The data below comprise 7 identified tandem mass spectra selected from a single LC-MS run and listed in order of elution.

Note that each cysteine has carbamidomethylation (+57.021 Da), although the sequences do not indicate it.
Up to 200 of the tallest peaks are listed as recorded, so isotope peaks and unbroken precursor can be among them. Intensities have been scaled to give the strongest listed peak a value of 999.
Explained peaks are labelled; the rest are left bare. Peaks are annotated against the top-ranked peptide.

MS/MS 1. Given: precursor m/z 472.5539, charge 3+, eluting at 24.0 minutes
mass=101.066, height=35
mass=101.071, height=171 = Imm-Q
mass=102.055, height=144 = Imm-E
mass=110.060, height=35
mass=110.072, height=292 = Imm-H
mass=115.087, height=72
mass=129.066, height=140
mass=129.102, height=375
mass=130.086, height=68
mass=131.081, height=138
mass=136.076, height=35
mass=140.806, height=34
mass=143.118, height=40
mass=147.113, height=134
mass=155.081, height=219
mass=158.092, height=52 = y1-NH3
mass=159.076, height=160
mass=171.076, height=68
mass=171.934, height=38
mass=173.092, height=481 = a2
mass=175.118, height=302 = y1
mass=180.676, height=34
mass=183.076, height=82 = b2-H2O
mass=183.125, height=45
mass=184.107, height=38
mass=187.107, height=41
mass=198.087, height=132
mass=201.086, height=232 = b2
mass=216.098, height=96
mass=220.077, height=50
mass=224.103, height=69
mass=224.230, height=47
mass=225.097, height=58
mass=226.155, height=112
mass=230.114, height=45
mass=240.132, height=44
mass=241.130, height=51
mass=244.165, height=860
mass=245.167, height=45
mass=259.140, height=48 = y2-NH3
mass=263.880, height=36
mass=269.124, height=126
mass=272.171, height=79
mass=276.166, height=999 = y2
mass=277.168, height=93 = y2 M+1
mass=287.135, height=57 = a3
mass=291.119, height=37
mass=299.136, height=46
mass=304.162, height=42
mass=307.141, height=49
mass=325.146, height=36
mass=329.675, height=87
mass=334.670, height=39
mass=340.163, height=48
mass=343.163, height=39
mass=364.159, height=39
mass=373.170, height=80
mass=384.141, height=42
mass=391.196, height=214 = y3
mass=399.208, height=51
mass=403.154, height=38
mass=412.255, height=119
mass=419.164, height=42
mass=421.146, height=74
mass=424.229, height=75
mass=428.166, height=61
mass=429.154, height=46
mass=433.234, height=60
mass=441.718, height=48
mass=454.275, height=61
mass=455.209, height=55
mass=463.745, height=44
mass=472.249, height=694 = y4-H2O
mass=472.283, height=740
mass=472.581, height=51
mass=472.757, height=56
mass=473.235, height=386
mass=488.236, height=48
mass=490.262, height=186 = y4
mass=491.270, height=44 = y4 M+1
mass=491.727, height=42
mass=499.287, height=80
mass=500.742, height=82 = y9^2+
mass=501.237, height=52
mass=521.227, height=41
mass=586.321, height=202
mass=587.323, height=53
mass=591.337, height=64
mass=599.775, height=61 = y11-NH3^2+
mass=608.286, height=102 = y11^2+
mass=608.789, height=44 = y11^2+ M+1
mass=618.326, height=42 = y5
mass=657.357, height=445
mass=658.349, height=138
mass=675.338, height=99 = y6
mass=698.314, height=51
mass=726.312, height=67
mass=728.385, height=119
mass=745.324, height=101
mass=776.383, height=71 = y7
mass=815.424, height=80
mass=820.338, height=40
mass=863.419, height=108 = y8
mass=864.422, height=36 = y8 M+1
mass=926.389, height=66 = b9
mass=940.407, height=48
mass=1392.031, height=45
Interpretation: AENTHSTGQVDTR
Confidence: confident

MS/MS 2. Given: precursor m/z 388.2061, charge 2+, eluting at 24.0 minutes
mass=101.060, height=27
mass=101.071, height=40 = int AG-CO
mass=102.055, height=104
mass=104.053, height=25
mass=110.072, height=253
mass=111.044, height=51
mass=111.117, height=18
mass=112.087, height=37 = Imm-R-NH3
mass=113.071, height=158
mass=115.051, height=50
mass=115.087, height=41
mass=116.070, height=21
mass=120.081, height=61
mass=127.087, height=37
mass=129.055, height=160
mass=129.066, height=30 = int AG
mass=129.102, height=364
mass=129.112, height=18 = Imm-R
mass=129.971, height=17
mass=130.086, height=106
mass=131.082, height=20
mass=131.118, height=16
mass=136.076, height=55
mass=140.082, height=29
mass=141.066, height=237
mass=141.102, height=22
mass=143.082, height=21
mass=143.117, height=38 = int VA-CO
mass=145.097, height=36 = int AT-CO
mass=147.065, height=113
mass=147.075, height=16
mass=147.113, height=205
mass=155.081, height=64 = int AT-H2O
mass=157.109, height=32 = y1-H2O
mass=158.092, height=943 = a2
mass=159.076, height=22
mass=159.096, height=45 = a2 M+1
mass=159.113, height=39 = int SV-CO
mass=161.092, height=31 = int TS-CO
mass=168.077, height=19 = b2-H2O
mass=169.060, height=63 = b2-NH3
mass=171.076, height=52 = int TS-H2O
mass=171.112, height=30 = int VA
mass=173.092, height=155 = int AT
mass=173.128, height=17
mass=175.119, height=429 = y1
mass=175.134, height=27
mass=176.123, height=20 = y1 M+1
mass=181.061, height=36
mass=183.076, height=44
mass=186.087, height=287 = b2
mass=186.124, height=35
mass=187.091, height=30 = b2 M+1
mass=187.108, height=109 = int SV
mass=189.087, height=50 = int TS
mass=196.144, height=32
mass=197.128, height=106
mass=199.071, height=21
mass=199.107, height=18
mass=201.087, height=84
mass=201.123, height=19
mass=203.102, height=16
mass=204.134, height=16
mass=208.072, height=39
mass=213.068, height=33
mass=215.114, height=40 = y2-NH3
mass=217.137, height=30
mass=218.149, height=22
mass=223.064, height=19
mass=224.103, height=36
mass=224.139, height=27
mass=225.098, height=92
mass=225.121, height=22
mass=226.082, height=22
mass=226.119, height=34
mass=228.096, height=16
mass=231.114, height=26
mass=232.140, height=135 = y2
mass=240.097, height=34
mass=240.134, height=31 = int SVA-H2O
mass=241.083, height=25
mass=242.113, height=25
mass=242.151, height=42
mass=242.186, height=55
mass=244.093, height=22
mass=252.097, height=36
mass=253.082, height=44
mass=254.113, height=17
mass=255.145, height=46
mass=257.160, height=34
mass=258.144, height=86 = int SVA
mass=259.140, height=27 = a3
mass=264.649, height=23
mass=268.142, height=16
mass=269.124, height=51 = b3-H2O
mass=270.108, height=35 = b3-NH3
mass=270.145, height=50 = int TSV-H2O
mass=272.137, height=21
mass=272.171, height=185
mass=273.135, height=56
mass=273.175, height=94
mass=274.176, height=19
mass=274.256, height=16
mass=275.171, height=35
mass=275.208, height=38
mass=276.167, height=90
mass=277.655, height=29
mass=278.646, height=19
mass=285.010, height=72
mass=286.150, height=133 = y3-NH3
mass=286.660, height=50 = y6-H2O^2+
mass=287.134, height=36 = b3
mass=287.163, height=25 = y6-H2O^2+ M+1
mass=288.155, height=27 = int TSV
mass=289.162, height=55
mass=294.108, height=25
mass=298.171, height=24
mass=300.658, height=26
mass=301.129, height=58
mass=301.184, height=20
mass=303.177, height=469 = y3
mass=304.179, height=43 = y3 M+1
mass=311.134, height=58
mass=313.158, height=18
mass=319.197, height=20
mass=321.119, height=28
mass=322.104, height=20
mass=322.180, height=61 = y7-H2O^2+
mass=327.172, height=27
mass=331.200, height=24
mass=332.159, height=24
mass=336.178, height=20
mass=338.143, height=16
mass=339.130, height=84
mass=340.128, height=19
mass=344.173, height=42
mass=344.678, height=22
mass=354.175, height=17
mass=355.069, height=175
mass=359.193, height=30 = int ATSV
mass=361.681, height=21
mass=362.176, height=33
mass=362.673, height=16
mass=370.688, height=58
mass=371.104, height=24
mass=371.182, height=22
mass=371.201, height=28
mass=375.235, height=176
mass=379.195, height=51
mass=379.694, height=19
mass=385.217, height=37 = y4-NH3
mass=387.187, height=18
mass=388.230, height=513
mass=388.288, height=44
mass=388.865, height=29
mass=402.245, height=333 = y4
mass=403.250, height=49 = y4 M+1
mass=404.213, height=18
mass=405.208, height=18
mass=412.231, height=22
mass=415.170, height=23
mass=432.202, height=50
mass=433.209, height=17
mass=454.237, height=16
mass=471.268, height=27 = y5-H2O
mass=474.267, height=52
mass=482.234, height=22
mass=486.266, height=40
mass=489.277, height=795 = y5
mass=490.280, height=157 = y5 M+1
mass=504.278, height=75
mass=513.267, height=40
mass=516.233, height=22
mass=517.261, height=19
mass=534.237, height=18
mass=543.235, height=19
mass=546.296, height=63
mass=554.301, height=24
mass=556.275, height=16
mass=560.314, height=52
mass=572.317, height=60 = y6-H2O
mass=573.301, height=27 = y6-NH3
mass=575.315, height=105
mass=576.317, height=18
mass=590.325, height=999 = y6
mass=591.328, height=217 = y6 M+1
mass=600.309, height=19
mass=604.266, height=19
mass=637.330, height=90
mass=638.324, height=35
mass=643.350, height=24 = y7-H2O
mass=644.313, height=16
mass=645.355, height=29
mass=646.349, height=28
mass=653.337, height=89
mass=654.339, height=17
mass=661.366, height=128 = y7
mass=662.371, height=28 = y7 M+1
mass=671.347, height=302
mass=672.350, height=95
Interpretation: NATSVAGR
Confidence: confident

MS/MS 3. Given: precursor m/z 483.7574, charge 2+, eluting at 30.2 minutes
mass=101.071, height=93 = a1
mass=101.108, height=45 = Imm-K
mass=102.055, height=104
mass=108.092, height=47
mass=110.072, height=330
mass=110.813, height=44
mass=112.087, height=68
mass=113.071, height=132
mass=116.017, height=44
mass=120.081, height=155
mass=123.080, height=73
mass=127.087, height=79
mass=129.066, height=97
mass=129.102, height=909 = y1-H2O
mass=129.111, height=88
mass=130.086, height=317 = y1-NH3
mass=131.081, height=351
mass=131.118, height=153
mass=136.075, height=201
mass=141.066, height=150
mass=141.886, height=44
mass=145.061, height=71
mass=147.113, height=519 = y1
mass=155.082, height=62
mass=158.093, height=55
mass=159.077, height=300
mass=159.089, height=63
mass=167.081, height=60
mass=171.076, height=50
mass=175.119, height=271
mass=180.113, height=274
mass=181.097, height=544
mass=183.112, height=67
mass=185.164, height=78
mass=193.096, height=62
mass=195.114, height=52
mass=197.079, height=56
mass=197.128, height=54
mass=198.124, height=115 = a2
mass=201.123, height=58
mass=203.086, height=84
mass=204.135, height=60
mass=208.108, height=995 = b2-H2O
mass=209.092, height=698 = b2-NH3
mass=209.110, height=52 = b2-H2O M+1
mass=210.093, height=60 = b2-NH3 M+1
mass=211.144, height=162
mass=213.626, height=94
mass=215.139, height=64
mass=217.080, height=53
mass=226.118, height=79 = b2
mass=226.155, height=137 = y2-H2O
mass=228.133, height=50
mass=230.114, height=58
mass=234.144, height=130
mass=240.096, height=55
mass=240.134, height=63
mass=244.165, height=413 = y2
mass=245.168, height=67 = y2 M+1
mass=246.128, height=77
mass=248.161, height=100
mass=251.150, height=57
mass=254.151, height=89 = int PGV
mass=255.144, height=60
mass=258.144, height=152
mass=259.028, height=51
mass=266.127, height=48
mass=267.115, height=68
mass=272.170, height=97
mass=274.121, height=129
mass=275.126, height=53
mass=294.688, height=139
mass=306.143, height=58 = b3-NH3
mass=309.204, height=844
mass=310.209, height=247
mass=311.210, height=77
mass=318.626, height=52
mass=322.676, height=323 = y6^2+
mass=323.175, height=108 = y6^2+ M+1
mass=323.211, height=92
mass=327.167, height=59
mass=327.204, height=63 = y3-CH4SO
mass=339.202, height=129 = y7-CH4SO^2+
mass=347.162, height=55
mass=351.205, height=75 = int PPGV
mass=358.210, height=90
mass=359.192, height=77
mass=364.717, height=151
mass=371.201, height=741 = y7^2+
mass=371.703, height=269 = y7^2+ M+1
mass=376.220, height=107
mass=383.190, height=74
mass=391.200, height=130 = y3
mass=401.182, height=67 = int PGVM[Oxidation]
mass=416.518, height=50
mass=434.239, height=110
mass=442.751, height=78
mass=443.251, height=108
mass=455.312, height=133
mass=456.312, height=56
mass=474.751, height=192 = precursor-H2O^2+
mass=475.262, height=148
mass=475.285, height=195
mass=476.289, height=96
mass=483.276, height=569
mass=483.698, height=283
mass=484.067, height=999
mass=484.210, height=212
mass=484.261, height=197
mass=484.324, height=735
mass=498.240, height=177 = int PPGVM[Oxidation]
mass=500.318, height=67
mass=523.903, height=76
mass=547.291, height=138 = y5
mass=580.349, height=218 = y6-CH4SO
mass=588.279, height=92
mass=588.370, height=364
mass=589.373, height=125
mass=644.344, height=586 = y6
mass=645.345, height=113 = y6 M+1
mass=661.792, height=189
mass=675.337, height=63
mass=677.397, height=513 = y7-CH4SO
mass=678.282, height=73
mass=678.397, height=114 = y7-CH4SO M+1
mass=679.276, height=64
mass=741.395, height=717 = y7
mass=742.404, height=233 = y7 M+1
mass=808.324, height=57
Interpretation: QPPPGVM[Oxidation]PK
Confidence: confident

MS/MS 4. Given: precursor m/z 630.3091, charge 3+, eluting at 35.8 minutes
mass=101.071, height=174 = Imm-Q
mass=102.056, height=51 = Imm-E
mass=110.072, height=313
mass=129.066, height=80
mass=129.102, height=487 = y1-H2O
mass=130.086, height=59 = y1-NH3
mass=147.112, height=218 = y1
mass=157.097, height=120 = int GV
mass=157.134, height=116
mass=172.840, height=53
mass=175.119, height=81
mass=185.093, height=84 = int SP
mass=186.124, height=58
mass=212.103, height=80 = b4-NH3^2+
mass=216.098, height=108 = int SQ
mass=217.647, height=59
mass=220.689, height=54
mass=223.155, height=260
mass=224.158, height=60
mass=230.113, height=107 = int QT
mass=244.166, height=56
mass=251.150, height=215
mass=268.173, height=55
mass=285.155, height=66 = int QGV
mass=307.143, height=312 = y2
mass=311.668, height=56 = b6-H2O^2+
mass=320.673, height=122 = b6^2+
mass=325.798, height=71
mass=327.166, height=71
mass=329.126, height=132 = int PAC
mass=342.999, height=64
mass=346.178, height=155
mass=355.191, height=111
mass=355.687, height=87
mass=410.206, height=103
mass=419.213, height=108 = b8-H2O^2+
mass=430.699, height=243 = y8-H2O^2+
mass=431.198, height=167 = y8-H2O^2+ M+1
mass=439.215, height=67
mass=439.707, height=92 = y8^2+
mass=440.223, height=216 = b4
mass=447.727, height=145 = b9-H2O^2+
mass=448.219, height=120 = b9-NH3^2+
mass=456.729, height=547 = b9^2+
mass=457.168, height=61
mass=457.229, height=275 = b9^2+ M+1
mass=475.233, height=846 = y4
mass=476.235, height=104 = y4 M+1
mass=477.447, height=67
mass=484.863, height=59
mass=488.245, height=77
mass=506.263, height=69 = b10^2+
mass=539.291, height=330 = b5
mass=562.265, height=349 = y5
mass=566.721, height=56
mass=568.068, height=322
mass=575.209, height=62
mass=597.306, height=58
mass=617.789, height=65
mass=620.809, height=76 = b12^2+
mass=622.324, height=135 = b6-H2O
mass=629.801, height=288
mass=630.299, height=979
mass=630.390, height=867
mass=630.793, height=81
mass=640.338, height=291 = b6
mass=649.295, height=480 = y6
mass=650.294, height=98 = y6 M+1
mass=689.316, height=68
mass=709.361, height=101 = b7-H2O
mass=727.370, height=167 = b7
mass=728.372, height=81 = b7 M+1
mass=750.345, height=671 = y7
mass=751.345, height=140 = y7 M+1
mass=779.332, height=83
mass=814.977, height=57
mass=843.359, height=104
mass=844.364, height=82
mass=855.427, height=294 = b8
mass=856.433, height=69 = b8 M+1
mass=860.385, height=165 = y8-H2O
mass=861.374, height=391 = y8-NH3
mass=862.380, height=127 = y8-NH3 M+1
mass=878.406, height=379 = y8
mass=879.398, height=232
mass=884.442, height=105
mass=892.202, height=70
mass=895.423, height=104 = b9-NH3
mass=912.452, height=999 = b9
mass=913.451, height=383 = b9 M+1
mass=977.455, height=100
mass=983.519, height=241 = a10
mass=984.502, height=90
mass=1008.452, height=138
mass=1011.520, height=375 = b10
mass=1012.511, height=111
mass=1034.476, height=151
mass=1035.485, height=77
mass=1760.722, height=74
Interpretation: RGPEVTSQGVQTSSPACK
Confidence: confident

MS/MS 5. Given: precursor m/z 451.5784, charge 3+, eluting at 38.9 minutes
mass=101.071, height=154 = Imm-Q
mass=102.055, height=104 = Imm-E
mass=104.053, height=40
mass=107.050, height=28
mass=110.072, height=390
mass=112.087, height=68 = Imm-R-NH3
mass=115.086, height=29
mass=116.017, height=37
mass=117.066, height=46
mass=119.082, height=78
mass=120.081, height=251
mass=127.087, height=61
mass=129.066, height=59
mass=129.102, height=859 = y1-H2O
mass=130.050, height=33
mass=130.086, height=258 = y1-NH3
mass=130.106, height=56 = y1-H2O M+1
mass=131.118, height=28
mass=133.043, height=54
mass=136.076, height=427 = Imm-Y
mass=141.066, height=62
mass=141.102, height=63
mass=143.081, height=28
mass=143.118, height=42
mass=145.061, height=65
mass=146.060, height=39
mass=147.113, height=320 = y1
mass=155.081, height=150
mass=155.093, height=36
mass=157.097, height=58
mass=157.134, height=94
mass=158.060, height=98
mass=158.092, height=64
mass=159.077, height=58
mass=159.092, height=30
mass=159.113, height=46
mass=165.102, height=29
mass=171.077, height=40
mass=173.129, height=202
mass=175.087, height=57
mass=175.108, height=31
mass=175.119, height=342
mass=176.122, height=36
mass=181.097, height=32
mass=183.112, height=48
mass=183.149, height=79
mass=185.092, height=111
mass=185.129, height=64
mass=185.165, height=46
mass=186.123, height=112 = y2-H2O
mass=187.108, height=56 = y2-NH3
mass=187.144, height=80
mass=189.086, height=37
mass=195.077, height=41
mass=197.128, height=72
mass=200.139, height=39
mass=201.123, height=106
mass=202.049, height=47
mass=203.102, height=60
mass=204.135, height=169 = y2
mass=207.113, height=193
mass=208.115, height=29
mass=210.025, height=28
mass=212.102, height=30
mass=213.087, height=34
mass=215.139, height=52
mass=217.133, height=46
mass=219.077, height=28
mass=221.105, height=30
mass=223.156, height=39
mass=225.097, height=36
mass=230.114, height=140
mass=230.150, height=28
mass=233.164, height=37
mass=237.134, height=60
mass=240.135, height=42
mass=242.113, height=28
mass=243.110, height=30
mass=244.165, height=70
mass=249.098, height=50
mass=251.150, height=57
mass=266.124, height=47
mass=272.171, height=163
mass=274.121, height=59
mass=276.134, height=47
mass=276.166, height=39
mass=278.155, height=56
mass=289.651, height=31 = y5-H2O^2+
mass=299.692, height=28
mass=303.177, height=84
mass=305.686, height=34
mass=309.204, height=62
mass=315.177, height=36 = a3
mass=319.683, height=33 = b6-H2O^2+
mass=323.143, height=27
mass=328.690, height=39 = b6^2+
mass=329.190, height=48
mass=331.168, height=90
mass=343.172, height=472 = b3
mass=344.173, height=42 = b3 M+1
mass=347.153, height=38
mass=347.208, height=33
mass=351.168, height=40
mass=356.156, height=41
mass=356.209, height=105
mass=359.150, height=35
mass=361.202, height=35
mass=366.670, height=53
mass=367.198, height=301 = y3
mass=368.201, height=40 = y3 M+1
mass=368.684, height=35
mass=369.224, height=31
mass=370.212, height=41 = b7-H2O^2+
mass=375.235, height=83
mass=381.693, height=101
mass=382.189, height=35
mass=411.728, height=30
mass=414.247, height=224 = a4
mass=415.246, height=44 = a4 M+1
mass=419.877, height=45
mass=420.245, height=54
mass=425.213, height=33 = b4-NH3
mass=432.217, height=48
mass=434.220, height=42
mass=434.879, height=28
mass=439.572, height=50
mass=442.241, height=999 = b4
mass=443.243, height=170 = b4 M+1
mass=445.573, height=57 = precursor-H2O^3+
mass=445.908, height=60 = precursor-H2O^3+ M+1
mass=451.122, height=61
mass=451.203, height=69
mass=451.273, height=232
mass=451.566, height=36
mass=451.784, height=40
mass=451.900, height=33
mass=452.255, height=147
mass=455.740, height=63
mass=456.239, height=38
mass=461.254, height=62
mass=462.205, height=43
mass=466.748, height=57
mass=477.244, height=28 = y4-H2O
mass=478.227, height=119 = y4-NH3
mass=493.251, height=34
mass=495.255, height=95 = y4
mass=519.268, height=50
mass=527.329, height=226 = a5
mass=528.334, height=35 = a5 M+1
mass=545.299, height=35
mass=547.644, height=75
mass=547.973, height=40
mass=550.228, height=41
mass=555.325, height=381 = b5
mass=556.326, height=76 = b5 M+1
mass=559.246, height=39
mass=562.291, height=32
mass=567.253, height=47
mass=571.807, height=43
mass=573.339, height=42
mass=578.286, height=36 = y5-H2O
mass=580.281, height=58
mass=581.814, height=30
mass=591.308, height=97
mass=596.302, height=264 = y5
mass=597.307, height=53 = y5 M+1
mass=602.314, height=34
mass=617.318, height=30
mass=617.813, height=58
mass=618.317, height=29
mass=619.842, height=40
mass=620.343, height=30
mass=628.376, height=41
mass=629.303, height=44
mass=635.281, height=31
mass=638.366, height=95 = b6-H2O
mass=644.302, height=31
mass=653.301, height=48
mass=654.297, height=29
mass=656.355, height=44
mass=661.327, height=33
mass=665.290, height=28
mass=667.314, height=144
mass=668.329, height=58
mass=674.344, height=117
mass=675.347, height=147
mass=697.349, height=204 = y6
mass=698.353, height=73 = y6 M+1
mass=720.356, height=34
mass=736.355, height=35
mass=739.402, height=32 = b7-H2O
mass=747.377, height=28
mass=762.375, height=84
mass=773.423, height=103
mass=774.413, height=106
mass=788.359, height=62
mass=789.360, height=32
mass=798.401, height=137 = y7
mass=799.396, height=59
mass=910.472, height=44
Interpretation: RGEVLTTTQYGK
Confidence: confident

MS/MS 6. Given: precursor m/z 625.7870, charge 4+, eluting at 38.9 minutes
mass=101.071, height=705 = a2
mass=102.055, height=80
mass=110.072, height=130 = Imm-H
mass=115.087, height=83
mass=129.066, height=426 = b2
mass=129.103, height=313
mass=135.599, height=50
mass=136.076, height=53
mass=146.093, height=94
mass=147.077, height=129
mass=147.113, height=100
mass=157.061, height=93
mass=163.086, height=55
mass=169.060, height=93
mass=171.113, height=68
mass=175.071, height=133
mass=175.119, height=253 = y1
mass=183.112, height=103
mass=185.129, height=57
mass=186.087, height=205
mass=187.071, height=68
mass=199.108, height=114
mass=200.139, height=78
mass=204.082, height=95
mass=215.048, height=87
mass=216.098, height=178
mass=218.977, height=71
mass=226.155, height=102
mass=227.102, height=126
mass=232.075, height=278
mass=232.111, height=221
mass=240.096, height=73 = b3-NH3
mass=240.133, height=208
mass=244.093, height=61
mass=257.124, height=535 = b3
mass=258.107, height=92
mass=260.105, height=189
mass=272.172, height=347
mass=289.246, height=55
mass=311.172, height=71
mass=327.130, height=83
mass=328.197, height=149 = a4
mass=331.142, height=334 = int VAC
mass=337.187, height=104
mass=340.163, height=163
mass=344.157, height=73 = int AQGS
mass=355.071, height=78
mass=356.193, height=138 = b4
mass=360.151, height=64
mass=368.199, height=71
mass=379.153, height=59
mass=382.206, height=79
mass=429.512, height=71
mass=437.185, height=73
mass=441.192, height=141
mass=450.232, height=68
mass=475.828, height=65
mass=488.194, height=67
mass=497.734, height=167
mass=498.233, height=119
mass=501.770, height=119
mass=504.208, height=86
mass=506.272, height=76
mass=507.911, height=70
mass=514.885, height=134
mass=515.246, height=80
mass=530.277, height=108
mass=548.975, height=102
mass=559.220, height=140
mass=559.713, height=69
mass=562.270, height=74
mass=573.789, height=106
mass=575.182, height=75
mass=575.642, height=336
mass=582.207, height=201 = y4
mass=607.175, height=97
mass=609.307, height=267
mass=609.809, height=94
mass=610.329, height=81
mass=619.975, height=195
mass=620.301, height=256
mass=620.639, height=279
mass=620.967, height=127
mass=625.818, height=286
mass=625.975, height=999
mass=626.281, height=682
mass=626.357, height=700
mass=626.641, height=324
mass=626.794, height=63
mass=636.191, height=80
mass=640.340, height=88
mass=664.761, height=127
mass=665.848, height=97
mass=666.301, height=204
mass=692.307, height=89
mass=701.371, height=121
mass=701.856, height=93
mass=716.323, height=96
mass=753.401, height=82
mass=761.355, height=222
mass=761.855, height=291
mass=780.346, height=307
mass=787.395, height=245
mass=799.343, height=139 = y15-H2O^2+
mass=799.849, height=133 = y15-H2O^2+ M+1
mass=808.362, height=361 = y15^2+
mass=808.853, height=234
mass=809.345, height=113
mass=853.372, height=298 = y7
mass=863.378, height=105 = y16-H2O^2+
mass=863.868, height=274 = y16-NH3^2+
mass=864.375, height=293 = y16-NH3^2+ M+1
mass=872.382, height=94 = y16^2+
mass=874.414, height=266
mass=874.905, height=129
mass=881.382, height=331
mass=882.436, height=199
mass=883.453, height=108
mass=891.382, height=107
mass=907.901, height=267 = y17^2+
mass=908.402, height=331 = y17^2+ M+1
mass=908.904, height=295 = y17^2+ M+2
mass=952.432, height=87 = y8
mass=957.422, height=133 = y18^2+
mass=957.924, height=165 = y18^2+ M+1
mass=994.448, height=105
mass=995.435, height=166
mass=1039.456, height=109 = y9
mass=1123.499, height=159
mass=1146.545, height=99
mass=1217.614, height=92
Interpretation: AGQVACVAQGSGHTHSVGTICCSR
Confidence: confident

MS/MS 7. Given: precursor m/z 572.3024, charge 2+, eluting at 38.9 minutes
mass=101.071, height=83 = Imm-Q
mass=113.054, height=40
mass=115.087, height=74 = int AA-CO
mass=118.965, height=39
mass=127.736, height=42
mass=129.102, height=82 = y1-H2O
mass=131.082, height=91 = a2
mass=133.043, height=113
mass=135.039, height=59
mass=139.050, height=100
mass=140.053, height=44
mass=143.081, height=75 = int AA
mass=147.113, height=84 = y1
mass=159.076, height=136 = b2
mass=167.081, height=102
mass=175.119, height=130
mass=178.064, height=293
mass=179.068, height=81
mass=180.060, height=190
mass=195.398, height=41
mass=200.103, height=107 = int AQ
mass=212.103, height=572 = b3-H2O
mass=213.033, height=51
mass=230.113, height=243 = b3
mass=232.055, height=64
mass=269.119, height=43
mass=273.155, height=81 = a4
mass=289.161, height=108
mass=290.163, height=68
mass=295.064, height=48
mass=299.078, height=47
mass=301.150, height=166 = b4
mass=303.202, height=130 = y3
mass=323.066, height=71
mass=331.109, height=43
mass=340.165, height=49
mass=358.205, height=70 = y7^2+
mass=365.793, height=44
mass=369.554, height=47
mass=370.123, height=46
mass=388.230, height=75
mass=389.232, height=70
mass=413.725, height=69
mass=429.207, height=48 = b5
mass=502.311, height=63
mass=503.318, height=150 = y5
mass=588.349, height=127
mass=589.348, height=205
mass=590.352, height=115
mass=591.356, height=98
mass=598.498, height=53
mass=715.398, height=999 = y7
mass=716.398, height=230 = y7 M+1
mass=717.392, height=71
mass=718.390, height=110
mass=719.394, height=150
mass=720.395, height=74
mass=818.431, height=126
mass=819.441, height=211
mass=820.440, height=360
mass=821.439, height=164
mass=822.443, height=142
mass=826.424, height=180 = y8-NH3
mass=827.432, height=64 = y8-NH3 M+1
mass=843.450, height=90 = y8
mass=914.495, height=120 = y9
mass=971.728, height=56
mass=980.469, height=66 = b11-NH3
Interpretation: ASAAQPDSIGVK
Confidence: confident

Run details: In terms of species, the sample is from Mus musculus. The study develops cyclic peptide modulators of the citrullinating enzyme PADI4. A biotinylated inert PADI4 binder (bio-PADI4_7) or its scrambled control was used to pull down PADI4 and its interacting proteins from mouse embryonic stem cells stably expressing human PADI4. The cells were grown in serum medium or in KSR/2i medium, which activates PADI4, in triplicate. Digestion: trypsin. Which instrument and fragmentation? Q Exactive and HCD.